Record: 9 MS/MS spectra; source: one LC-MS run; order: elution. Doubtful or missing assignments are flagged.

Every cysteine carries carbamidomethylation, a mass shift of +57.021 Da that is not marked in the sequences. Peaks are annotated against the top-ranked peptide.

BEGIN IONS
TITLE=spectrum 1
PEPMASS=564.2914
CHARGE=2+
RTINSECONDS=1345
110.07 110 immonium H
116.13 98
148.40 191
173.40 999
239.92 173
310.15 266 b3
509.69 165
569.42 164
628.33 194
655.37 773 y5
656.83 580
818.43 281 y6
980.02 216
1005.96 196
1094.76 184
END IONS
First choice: ATHYPFVHR
Confidence in the match: likely
Neutral mass: 1126.568 Da

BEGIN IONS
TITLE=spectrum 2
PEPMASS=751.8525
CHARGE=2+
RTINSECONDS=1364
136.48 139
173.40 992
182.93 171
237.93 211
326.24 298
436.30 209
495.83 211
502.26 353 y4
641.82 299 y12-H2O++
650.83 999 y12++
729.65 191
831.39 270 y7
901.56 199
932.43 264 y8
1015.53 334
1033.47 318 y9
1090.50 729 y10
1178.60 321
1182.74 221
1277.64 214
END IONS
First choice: SDPLGTTEAEPETR
Confidence in the match: probable
PTMs: none; Precursor error: +0.5 ppm; Cleavages seen: 6 of 13; Taxon: Ferrimicrobium acidiphilum; Neutral mass: 1501.690 Da

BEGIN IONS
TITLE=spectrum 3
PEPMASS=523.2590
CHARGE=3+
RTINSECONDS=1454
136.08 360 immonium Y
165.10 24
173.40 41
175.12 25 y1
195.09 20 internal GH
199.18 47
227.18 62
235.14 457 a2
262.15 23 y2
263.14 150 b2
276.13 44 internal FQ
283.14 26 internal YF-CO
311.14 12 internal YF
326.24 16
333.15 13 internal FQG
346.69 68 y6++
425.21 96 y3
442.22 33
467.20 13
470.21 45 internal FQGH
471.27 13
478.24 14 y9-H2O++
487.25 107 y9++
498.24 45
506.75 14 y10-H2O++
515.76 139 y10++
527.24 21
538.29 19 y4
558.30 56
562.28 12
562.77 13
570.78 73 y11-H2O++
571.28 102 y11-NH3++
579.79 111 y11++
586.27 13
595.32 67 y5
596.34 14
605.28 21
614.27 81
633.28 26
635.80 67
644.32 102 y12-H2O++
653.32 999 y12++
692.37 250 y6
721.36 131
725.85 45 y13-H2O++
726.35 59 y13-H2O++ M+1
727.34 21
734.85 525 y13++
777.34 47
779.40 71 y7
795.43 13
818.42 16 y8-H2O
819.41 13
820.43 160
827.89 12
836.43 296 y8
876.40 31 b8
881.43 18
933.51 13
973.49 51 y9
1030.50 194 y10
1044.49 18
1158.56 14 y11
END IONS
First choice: VYFQGHGSPGIYSR
Confidence in the match: confident
PTMs: none; Precursor error: -1.8 ppm; Cleavages seen: 13 of 13; Taxon: Ferrimicrobium acidiphilum; Neutral mass: 1566.755 Da

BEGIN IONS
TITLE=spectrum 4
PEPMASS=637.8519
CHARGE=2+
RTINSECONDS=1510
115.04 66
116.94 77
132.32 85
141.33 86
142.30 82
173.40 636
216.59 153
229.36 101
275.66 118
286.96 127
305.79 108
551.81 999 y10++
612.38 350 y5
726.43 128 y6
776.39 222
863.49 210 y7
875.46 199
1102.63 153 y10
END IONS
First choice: TAPAAHNPLLNR
Confidence in the match: probable
PTMs: none; Precursor error: +0.1 ppm; Cleavages seen: 4 of 11; Taxon: Ferrimicrobium acidiphilum; Neutral mass: 1273.689 Da

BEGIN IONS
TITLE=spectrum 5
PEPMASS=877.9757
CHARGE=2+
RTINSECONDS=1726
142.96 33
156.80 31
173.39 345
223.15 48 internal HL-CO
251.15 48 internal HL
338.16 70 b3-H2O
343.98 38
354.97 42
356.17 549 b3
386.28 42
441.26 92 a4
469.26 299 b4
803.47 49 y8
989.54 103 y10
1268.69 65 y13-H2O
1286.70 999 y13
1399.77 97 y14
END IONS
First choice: AFHLPTVADAGKIEASK
Confidence in the match: probable
PTMs: none; Precursor error: +0.3 ppm; Cleavages seen: 4 of 16; Taxon: Ferrimicrobium acidiphilum; Neutral mass: 1753.937 Da

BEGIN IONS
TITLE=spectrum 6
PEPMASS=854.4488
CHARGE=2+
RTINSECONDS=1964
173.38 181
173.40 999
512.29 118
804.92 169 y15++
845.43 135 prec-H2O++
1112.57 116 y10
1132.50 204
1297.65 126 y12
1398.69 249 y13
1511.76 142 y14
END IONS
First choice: VPLTNADSTYLTGLSR
Confidence in the match: probable
PTMs: none; Precursor error: -0.5 ppm; Cleavages seen: 5 of 15; Taxon: Ferrimicrobium acidiphilum; Neutral mass: 1706.883 Da

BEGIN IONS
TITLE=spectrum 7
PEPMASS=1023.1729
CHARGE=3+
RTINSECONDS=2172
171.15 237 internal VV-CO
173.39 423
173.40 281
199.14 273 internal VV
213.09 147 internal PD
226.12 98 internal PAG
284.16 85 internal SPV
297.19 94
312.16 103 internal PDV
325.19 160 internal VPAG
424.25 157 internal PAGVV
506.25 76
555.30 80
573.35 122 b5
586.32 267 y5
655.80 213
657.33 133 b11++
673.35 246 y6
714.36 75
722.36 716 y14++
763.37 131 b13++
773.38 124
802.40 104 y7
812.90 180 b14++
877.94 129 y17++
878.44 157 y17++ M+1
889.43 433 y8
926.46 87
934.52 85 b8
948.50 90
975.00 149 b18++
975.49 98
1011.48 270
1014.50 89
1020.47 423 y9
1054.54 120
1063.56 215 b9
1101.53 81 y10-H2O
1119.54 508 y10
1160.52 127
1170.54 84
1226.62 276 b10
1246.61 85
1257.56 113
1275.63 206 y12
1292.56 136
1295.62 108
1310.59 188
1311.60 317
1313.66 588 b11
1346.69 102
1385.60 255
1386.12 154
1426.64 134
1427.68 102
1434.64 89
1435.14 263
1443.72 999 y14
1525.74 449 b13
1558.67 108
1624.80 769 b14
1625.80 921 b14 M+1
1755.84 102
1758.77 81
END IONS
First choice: GFLVRPTYEYSPDVPAGVVMSESPVNQ[+0.9840]K
Confidence in the match: likely
Could also be: GFLVRPTYEYSPDVPAGVVMSESPVN[+0.9840]QK [unlikely]
The doubt is over which residue is modified.
Taxon: Ferrimicrobium acidiphilum; Neutral mass: 3066.497 Da

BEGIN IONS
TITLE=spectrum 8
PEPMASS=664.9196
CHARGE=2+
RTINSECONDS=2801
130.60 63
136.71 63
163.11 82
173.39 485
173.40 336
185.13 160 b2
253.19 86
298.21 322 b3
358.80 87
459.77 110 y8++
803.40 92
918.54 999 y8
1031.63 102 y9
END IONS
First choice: ALLIPYLLSAVR
Confidence in the match: probable
PTMs: none; Precursor error: +1.4 ppm; Cleavages seen: 3 of 11; Taxon: Ferrimicrobium acidiphilum; Neutral mass: 1327.825 Da

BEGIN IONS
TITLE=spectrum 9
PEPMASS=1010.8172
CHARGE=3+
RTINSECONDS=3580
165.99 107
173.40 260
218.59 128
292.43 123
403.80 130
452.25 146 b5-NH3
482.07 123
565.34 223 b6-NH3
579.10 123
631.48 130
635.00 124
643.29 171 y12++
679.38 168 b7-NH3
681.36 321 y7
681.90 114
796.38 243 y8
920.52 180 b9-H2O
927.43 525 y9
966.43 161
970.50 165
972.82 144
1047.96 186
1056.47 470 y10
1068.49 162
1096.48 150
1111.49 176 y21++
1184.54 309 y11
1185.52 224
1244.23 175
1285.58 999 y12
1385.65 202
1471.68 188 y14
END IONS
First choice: GLALNLNLQ[+0.9840]YAN[+0.9840]GNTSVTQEMDAYASAAK
Confidence in the match: unlikely
Could also be: GLALNLNLQYAN[+0.9840]GN[+0.9840]TSVTQEMDAYASAAK [unlikely]; GLALNLN[+0.9840]LQYAN[+0.9840]GNTSVTQEMDAYASAAK [unlikely]; GLALN[+0.9840]LNLQYAN[+0.9840]GNTSVTQEMDAYASAAK [unlikely]
The doubt is over which residue is modified.
Neutral mass: 3029.430 Da

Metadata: Sample: Ferrimicrobium acidiphilum DSM 19497. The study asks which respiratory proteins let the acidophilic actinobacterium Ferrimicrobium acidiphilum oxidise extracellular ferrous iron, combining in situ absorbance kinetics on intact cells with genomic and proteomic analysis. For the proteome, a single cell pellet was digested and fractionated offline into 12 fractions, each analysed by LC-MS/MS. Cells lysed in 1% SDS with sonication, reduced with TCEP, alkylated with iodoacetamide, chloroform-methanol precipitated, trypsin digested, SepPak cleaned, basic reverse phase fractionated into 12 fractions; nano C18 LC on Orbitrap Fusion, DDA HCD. The sample: run type: fraction series; strain: DSM 19497; material: cells; fraction: basic reverse phase fraction 11. Protein digestion was performed with trypsin. Run on Orbitrap Fusion, fragmented with HCD.